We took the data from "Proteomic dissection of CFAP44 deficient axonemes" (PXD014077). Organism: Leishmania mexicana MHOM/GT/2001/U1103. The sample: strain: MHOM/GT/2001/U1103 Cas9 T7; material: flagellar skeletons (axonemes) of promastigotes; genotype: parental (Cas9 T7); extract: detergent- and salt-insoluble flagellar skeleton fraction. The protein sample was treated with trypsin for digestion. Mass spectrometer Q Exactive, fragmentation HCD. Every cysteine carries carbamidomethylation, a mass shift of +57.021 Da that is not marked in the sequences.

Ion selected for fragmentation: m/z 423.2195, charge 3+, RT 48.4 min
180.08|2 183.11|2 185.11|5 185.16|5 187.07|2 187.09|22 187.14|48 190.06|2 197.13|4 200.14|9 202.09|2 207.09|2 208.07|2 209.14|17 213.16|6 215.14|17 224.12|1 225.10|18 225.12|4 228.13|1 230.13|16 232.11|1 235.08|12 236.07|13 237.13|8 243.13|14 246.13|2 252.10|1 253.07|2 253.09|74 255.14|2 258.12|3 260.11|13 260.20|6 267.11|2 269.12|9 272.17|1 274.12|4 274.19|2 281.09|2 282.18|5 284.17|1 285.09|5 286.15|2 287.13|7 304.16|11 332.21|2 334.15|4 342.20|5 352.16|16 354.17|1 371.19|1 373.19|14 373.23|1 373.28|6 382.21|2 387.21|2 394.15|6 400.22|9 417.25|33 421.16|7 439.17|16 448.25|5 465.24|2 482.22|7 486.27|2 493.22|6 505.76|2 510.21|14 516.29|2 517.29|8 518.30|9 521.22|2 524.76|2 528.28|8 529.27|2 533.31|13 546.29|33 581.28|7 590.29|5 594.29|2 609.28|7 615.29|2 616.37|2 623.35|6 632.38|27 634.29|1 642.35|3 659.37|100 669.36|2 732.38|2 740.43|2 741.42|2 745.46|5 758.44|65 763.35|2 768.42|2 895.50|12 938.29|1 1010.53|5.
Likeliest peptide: AWDHVLELER [99%]
Elemental formula: C57H86N16O17
Calculated monoisotopic mass: 1266.6357 Da
Precursor mass error: +0.8 ppm
Intensity explained: 44%
Bonds covered: 7 of 9
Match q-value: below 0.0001
From protein: Dynein heavy chain (LMXM_23_1310, E9AWF1)
Organism: Leishmania mexicana
Order not fixed by the main ion series: A1-W2, E9-R10
Labelled peaks:
y2 304.16
y3 417.25
y4 546.29
y5 659.37
y6 758.44
y7 895.50
y7^2 448.25
y8 1010.53
y8^2 505.76
b2 258.12
b4 510.21
b5 609.28
y2-18 286.15
y2-17 287.13
y3-17 400.22
y4-18 528.28
y6-18 740.43
y9-17^2 590.29
a2 230.13
a4 482.22
a5 581.28
internal VLE 342.20
internal DHV 352.16
internal WDH 439.17
internal DHVL 465.24